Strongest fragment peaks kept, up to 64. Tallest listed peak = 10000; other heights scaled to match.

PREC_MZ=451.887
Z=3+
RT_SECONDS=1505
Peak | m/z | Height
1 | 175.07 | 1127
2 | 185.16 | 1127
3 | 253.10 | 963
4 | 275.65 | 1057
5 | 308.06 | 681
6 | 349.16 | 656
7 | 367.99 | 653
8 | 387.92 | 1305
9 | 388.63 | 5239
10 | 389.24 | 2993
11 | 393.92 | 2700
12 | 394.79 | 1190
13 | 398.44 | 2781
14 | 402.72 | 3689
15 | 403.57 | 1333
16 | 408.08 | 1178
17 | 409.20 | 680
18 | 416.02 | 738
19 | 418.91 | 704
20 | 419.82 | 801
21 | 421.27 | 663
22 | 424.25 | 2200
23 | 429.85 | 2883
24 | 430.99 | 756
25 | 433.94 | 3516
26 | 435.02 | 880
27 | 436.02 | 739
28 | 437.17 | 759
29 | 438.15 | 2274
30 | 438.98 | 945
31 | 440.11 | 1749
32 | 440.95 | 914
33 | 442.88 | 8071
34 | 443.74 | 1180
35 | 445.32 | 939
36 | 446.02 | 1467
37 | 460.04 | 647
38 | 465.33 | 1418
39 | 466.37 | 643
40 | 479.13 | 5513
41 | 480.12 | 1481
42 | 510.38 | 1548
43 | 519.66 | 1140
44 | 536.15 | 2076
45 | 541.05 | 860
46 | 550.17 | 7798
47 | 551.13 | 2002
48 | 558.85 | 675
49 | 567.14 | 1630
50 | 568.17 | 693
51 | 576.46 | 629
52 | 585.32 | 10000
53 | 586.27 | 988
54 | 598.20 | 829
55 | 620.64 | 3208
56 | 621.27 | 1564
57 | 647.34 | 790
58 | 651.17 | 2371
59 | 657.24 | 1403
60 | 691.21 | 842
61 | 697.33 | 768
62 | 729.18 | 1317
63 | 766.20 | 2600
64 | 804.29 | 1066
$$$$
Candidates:
1. LADKNDFAAM[Oxidation]NK, probability 0.99
Mods: oxidation on M10
Chemical formula: C57H92N16O20S
Calculated monoisotopic mass: 1352.6395 Da
Share of listed intensity explained: 37%
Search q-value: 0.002
Source protein: RutC family protein YoaB (yoaB, P0AEB7)
Residues: 67-78
Fragment annotation: y3 408.08; y4 479.13; y5 550.17; y6 697.33; y6²⁺ 349.16; y10²⁺ 585.32; y11²⁺ 620.64; b2 185.16; b6 657.24; b7 804.29; b7²⁺ 402.72; b8²⁺ 438.15; precursor-H2O³⁺ 446.02; y4 13C 480.12; y5 13C 551.13

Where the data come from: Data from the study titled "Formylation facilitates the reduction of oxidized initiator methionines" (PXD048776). Material from Escherichia coli was analysed. Sample conditions: method: C18 nanoLC, Orbitrap Fusion Lumos, positive mode, DDA CID. Enzyme: trypsin. Tandem mass spectra were obtained by CID. The fragment scans are low resolution (about ±0.5 m/z).